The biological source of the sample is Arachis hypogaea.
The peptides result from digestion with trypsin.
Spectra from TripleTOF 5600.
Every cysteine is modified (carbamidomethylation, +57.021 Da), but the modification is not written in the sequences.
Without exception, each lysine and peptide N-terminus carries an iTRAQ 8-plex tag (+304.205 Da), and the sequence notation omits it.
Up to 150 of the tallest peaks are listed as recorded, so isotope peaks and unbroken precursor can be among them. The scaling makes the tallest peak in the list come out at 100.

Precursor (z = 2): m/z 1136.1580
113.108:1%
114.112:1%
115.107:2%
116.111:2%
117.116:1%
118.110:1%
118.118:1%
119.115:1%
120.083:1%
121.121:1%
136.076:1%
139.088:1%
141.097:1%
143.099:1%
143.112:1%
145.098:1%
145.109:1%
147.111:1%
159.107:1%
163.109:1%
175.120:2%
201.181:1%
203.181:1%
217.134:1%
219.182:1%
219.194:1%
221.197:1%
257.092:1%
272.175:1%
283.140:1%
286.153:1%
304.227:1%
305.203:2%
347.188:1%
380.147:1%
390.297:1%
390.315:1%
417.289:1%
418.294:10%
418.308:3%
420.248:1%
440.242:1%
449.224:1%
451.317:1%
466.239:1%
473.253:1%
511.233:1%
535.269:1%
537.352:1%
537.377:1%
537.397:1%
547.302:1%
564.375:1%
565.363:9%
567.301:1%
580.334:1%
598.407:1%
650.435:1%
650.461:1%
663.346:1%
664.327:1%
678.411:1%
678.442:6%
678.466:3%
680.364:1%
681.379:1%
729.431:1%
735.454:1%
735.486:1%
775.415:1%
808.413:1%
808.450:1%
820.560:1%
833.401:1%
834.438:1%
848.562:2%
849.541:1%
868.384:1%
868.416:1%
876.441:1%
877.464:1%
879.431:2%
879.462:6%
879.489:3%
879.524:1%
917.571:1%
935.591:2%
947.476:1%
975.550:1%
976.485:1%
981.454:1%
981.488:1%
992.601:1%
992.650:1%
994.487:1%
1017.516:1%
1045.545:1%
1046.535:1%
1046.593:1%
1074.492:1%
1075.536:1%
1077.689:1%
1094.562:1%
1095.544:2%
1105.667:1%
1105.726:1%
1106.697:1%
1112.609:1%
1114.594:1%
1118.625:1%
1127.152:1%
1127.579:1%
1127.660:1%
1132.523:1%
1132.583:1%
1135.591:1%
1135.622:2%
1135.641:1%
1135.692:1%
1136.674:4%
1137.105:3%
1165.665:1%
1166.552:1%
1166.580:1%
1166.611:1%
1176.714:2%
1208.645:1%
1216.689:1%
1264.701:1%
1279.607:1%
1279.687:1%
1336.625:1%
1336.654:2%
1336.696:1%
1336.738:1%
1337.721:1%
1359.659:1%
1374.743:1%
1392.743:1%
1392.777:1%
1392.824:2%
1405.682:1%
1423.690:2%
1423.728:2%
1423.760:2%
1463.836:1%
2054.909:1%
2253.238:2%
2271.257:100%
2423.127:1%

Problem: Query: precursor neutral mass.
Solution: 2270.301 Da. Working: subtract the proton mass 1.00728 from the m/z, then multiply by 2.

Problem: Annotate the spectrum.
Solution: 113.108 reporter | 114.112 reporter | 115.107 reporter | 116.111 reporter | 117.116 reporter | 118.110 reporter | 118.118 reporter | 119.115 reporter | 121.121 reporter | 136.076 immonium Y | 175.120 y1 | 286.153 y2-NH3 | 390.297 a1 | 418.294 b1 | 466.239 y3 | 537.377 a2 | 565.363 b2 | 650.461 a3 | 663.346 y5-NH3 | 678.442 b3 | 680.364 y5 | 820.560 a5 | 848.562 b5 | 879.462 y7 | 917.571 b6-H2O | 935.591 b6 | 976.485 y8-H2O | 992.601 b7 | 994.487 y8 | 1095.544 y9 | 1127.152 precursor-H2O++ | 1127.660 precursor-H2O++ iso1 | 1166.580 y10 | 1176.714 b9 | 1279.687 y11 | 1336.696 y12 | 1392.824 b11 | 1405.682 y13-H2O | 1423.728 y13 | 1463.836 b12 | 2271.257 precursor

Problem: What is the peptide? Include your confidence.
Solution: LFIGLSGLATDAQTLYQR, almost certain, 99%